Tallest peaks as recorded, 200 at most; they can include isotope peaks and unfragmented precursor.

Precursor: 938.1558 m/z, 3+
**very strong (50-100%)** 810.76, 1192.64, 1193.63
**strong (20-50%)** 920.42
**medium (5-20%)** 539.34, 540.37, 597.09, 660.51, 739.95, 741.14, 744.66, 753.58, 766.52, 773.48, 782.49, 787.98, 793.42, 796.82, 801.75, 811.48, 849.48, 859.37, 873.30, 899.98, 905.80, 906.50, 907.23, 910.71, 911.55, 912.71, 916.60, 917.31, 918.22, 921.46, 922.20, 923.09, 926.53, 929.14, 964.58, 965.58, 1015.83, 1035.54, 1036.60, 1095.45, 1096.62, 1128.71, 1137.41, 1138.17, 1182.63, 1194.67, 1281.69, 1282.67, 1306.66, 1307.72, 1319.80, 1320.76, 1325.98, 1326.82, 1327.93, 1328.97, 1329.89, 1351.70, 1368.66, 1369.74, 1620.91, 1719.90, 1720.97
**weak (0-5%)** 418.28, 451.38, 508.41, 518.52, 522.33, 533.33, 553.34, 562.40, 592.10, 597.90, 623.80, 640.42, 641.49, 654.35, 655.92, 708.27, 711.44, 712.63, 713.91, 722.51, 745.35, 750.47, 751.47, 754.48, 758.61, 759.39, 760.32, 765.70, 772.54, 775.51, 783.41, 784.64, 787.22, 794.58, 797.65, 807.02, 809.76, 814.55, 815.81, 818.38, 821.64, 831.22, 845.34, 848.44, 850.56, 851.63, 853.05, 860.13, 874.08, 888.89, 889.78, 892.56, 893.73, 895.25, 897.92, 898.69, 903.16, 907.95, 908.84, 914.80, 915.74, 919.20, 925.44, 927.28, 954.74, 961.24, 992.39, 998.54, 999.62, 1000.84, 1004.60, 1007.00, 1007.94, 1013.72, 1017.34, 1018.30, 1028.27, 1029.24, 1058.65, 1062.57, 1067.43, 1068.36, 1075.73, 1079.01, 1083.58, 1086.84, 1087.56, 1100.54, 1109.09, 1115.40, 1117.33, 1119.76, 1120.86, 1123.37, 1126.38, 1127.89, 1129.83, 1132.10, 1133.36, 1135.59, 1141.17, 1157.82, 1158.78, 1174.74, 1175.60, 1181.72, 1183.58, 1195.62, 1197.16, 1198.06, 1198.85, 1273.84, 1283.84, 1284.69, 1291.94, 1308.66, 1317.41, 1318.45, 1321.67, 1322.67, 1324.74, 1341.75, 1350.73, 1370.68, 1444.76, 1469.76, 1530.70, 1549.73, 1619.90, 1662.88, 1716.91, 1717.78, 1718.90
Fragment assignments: 539.34 -> y5, 640.42 -> y6 +T, 711.44 -> y7 +A, 782.49 -> y8 +A, 911.55 -> y9 +E, 998.54 -> y10 +S, 1095.45 -> y11 +P, 1192.64 -> y12 +P, 597.09 -> y12++, 1444.76 -> y14 +HN[+0.9840], 562.40 -> b3 +[+304.2071]-GSI, 793.42 -> b6 +SSG, 906.50 -> b7 +L, 1035.54 -> b8 +E, 1281.69 -> b10 +FV, 1368.66 -> b11 +S, 1620.91 -> b13 +HN[+0.9840], 810.76 -> b13++, 1717.78 -> b14 +P, 859.37 -> b14++, 1015.83 -> b17++ +PSE, 1137.41 -> b20++ +AAT, 1319.80 -> b24++, 744.66 -> b12-H2O++, 1128.71 -> b20-H2O++, 540.37 -> y5 isotope, 783.41 -> y8 isotope, 794.58 -> b6 isotope, 912.71 -> y9 isotope, 999.62 -> y10 isotope, 1036.60 -> b8 isotope, 1096.62 -> y11 isotope, 1193.63 -> y12 isotope, 1282.67 -> b10 isotope
Possible peptides: {"[+304.2071]-GSISSGLEFVSHN[+0.9840]PPSEAATPPVAR": "95%"}
Modifications: a TMTpro tag on the N-terminus and deamidation on N13
Calculated mass: 2811.4364 Da
Share of listed intensity explained: 37%
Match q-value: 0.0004
From protein: Ataxin-2 (ATXN2, Q99700)
Protein's organism: Homo sapiens

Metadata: Source species: Homo sapiens. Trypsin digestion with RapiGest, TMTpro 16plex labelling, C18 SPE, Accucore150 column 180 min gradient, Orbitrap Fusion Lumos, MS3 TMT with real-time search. The enzyme used for digestion was trypsin. Mass spectrometer Orbitrap Fusion Lumos, fragmentation CID. Fragments were measured at unit resolution, so match them within 0.5 m/z.